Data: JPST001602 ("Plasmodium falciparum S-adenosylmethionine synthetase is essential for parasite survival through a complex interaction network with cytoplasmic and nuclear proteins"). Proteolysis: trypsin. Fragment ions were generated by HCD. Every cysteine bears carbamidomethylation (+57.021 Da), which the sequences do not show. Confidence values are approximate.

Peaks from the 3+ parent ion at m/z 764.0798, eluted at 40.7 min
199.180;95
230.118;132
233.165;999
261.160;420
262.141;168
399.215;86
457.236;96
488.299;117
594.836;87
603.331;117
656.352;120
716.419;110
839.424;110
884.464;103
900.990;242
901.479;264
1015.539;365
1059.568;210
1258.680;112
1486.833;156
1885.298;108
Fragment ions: 262.141 (y2 +DK), 488.299 (y4 +LI), 603.331 (y5 +D), 716.419 (y6 +I), 1059.568 (y9 +DEV), 1258.680 (y11 +AK), 900.990 (y16++), 1015.539 (y18++ +TQ), 261.160 (b2 +FL), 233.165 (a2)
Possible identities:
1) FLTQSNIDIAKDEVIDLIDK 90%
Molecular formula: C102H168N24O35 | Theoretical neutral mass: 2289.2104 Da | Explained intensity: 68% | Bonds covered: 8 of 19 | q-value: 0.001 | Cleavage: one end was not made by the enzyme | Stretches of unproven order: F1-L2, T3-Q4, S5-I9, A10-K11, D12-V14, D19-K20